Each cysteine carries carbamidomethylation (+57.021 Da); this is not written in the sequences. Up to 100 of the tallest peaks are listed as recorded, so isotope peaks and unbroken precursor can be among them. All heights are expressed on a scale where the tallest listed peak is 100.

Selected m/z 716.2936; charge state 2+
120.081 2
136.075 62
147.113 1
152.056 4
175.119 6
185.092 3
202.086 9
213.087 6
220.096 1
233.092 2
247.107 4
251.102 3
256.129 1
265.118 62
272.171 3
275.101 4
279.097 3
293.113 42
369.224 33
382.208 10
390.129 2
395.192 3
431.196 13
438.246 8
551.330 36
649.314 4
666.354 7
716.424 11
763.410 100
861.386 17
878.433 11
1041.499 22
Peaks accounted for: 175.119 y1+ +R; 272.171 y2+ +P; 369.224 y3+ +P; 861.386 y7+; 431.196 y7++; 293.113 b2+ +YE; 438.246 y4-H3PO4+; 551.330 y5-H3PO4+; 666.354 y6-H3PO4+; 763.410 y7-H3PO4+; 382.208 y7-H3PO4++; 878.433 y8-H3PO4+; 1041.499 y9-H3PO4+; 275.101 b2-H2O+; 265.118 a2+; 185.092 int(DP-CO); 213.087 int(DP); 251.102 int(YD-CO); 279.097 int(YD); 136.075 immonium Y
Peptide call: YEYDPDIS[+79.9663]PPR
Confidence: 99%
Intensity explained: 91%
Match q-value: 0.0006
Precursor neutral mass: 1430.573 Da
Order not shown by the fragments: Y1-E2, Y3-D4, P5-S8

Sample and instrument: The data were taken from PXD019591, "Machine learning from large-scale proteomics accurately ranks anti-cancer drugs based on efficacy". The biological material was derived from Homo sapiens. Sample details: material: cancer cell line. Proteolysis: trypsin. The instrument in this experiment was Q Exactive Plus.